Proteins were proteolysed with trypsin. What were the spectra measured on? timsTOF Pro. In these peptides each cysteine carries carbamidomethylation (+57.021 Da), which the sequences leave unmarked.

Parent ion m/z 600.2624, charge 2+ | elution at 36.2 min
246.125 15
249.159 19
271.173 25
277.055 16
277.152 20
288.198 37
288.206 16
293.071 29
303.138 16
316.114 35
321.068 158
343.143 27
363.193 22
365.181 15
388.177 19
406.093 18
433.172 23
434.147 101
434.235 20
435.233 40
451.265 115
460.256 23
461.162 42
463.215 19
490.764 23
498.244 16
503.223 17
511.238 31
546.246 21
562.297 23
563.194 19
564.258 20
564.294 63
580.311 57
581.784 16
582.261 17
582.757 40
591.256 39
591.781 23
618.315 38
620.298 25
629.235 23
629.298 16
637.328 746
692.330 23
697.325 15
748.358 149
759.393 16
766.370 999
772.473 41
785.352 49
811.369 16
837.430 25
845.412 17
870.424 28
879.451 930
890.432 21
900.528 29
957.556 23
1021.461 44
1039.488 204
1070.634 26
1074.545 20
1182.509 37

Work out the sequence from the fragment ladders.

Precursor m/z 600.2624, charge 2+, neutral mass 1198.510 Da.

y series (read from the C-terminus; start 19.018, water plus a proton):
y2 288.206: +269.188 = a gap that could be L/I + R
y3 451.265: +163.059 = Y
y4 580.311: +129.046 = E
y5 637.328: +57.017 = G
y6 766.370: +129.042 = E
y7 879.451: +113.081 = L/I
y8 1039.488: +160.037 = C(+57.02)
Going from the last y ion to the whole peptide (MH+): 160.03 = C(+57.02)

b series, read from the N-terminus, beginning at a proton (1.007):
b2 321.068: +320.061 = a mass that would fit C(+57.02) + C(+57.02)
b3 434.147: +113.079 = L/I
b4 563.194: +129.047 = E

So far the sequence reads CCLEGEY(269.188 Da), with masses in place of the unread parts. Leu and Ile weigh the same, so both are written L.

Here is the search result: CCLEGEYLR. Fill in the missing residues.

The gap of 269.188 is LR, calculated 269.185.
Whole peptide: calculated 1198.511 Da, measured 1198.510.

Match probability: 0.99
Matched peaks: 249.16 -> internal YL-CO; 271.17 -> y2-NH3; 277.15 -> internal YL; 288.21 -> y2; 293.07 -> a2; 316.11 -> internal EGE; 321.07 -> b2; 434.15 -> b3; 434.24 -> y3-NH3; 451.27 -> y3; 463.22 -> internal GEYL; 511.24 -> y8-H2O^2; 562.30 -> y4-H2O; 563.19 -> b4; 580.31 -> y4; 591.26 -> p-H2O^2; 620.30 -> y5-NH3; 637.33 -> y5; 748.36 -> y6-H2O; 766.37 -> y6; 879.45 -> y7; 1021.46 -> y8-H2O; 1039.49 -> y8